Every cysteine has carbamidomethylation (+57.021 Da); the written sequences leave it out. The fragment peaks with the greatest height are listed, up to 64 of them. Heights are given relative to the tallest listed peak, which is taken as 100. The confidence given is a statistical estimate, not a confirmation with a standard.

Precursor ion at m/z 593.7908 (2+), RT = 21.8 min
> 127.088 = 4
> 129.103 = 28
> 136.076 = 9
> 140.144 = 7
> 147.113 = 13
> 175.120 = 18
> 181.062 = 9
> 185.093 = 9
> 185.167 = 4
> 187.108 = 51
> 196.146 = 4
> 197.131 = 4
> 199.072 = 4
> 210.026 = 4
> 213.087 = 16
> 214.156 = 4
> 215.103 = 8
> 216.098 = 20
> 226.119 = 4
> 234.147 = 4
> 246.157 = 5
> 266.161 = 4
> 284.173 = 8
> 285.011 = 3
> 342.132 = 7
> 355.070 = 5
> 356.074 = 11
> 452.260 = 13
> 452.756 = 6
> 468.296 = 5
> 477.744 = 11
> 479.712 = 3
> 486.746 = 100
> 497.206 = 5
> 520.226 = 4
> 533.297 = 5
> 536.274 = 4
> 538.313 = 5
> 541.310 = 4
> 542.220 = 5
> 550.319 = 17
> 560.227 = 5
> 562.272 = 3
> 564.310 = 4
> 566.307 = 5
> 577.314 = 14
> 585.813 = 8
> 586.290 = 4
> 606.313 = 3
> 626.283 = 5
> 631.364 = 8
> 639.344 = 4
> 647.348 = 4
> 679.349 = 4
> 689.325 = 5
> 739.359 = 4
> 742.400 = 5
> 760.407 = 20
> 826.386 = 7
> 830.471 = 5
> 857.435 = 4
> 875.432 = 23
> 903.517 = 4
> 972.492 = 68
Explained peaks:
ion	m/z
y8^2	486.75
y8	972.49
a2	187.11
y1-H2O	129.10
y7	875.43
y6	760.41
int(PD)	213.09
y1	147.11
y8-H2O^2	477.74
imm. Y	136.08
int(PD-CO)	185.09
y5	631.36
b2	215.10
y2	284.17
int(PDE)	342.13
y6-H2O	742.40
y4	468.30
y7-H2O	857.44
y2-H2O	266.16
y9^2	536.27
int(VP)	197.13
Best match: DVPDEYALHK
Probability correct: 0.99
Modifications: none; Elemental formula: C53H79N13O18; Precursor error: +0.4 ppm; Cleavages seen: 8 of 9; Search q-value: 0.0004; Neutral mass: 1185.567 Da; Order not fixed by the main ion series: A7-L8

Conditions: Proteins were digested with trypsin. Mass spectrometer LTQ Orbitrap Elite, fragmentation HCD.